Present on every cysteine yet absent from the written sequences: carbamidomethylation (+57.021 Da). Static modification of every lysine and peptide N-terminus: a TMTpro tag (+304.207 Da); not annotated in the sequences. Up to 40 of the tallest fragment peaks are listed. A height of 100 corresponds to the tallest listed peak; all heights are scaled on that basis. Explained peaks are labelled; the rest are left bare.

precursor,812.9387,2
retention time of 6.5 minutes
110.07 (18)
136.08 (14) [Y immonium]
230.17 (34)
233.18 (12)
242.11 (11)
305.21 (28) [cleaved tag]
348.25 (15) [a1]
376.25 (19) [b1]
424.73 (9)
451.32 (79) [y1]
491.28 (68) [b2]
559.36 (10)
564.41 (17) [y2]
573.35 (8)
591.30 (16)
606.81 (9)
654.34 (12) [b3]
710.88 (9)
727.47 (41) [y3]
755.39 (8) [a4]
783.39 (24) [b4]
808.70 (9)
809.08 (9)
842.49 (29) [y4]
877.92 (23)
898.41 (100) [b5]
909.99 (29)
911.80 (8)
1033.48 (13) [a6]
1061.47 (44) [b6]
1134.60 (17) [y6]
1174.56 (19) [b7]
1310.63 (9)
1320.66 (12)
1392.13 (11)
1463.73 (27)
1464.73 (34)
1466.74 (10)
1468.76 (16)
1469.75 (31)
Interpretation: ADYEDYIK
Match probability: 99%
Formula: C62[13C]14H115N11[15N]4O23; Precursor mass error: -0.8 ppm; Cleavages seen: 7 of 7; Measured neutral mass: 1623.863 Da; Specificity: one end was not made by the enzyme; Residues whose order the peaks leave open: none

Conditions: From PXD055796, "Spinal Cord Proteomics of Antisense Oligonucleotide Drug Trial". Material from Homo sapiens was analysed. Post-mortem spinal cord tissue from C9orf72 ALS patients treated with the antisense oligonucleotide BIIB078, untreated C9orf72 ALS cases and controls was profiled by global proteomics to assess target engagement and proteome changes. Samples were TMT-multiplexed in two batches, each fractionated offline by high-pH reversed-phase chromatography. The digestion used trypsin. Spectra from Orbitrap Astral, fragmentation method HCD.